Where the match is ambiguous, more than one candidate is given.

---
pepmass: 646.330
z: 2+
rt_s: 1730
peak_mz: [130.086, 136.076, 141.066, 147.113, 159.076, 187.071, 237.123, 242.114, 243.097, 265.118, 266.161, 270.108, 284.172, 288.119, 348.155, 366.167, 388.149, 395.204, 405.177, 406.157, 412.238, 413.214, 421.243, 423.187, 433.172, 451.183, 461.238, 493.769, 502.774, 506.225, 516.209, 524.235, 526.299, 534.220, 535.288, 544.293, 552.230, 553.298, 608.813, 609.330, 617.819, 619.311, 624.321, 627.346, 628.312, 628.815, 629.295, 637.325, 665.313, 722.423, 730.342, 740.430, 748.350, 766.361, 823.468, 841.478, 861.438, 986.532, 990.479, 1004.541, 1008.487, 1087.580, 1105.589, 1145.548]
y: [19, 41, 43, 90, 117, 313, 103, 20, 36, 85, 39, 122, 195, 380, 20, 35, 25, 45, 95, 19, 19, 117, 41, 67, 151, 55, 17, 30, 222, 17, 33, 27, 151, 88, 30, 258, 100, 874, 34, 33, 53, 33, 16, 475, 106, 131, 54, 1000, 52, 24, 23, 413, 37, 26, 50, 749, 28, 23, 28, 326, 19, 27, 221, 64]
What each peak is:
y1 +K 147.113
y2 +H 284.172
y3 +E 413.214
y4 +L 526.299
y5 +T 627.346
y6 +L 740.430
y7 +T 841.478
y7++ 421.243
y8 +Y 1004.541
y8++ 502.774
y9 +T 1105.589
y9++ 553.298
y10++ +E 617.819
b2 +GE 187.071
b3 +T 288.119
b4 +Y 451.183
b5 +T 552.230
b6 +L 665.313
b7 +T 766.361
b9 +LE 1008.487
b10 +H 1145.548
y1-NH3 130.086
y2-H2O 266.161
y3-H2O 395.204
y5-H2O 609.330
y6-H2O 722.423
y7-H2O 823.468
y7-H2O++ 412.238
y8-H2O 986.532
y8-H2O++ 493.769
y9-H2O 1087.580
y9-H2O++ 544.293
y10-H2O++ 608.813
b3-H2O 270.108
b4-H2O 433.172
b5-H2O 534.220
b7-H2O 748.350
b8-H2O 861.438
b9-H2O 990.479
a2 159.076
a4 423.187
a5 524.235
parent-H2O++ 637.325
internal TY-CO 237.123
internal TY 265.118
internal TYT-H2O 348.155
internal TYT 366.167
immonium Y 136.076
Shortlist:
  GETYTLTLEHK (prob. 99%)
Modified residues: none
Formula: C57H90N14O20
Theoretical neutral mass: 1290.6456 Da
Intensity explained: 91%
Backbone bonds with an ion: 10 of 10
Precursor neutral mass: 1290.645 Da
Residues whose order the peaks leave open: none

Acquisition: Conditions of this sample: run type: standard. The technique used to fragment the peptides was HCD. Material: synthetic peptides.